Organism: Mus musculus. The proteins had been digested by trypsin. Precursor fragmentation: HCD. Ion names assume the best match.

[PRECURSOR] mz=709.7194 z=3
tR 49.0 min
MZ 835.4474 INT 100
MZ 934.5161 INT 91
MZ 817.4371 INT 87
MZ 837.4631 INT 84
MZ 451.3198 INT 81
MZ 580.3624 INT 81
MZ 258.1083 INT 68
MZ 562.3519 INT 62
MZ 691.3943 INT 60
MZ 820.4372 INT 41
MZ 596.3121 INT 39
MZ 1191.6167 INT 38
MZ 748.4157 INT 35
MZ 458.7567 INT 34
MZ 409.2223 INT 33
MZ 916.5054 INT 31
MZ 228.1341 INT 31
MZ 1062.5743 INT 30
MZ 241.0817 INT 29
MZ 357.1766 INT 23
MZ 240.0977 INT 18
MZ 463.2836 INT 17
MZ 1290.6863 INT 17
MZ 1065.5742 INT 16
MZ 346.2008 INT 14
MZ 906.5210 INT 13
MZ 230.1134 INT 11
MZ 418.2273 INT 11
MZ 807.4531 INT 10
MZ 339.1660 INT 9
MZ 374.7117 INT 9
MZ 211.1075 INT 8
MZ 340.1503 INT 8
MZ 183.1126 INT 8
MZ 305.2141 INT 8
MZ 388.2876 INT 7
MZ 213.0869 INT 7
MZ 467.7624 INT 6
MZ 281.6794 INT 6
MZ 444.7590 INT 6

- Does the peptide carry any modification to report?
  Yes. To report: a TMTpro tag on the N-terminus and a TMTpro tag on K14.

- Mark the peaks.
  451.3198 y1 +K[+304.2071] | 580.3624 y2 +E | 837.4631 y4 +QE | 1065.5742 y6 +EV | 463.2836 b2 +[+304.2071]-GT | 562.3519 b3 +V | 691.3943 b4 +E | 748.4157 b5 +G | 835.4474 b6 +S | 934.5161 b7 +V | 1062.5743 b8 +Q | 1191.6167 b9 +E | 1290.6863 b10 +V | 281.6794 y2-H2O 2+ | 346.2008 y3-H2O 2+ | 820.4372 y4-NH3 | 817.4371 b6-H2O | 916.5054 b7-H2O | 807.4531 a6 | 906.5210 a7 | 228.1341 int VQ | 230.1134 int QE-CO | 240.0977 int QE-H2O | 258.1083 int QE | 339.1660 int VQE-H2O | 357.1766 int VQE | 305.2141 intact tag

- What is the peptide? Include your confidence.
  [+304.2071]-GTVEGSVQEVQEEK[+304.2071] (99%)

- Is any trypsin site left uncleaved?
  Missed cleavages: none.